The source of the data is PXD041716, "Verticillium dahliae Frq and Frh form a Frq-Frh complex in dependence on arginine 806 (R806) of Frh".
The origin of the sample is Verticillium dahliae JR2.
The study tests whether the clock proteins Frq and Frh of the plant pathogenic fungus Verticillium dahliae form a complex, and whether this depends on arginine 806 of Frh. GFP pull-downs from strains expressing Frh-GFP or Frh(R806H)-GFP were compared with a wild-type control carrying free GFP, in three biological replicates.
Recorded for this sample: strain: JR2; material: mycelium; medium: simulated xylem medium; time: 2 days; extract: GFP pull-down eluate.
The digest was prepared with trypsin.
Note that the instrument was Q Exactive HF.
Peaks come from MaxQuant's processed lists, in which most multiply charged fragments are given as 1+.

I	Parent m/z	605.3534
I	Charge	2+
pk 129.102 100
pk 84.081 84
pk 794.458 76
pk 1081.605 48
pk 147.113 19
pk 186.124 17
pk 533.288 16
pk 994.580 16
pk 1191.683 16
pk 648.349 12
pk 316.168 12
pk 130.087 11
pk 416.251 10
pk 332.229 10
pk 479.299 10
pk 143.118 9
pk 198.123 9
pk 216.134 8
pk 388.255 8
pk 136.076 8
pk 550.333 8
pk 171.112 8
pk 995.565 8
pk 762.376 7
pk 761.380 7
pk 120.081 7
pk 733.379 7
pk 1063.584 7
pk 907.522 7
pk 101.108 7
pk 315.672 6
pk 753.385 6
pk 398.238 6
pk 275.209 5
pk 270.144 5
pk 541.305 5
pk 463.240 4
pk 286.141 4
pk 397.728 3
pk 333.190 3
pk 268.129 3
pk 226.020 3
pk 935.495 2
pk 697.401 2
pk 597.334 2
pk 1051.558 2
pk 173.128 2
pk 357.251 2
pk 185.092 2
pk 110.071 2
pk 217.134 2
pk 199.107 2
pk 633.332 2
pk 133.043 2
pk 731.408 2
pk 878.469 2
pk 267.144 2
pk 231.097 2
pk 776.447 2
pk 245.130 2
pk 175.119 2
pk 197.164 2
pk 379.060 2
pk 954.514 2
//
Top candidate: KSSLPFAFGKK
Estimated confidence: 0.99
Other candidates: none found
PTMs: none
Formula: C58H92N14O14
Theoretical neutral mass: 1208.6917 Da
Precursor mass error: +0.4 ppm
Share of listed intensity explained: 78%
Measured neutral mass: 1208.692 Da
Peak labels: 84.081 imm. K-NH3; 101.108 a1+; 120.081 imm. F; 129.102 y1-H2O+; 130.087 y1-NH3+; 147.113 y1+; 186.124 internal GK; 198.123 b2-H2O+; 199.107 b2-NH3+; 216.134 b2+; 217.134 internal PF-CO; 245.130 internal PF; 275.209 y2+; 286.141 b3-NH3+; 316.168 internal PFA; 332.229 y3+; 333.190 internal FGK; 388.255 a4+; 397.728 y7++; 398.238 b4-H2O+; 416.251 b4+; 479.299 y4+; 541.305 y10++; 550.333 y5+; 648.349 internal PFAFGK; 697.401 y6+; 731.408 b7+; 794.458 y7+; 878.469 b8+; 935.495 b9+; 994.580 y9+; 1063.584 b10+; 1081.605 y10+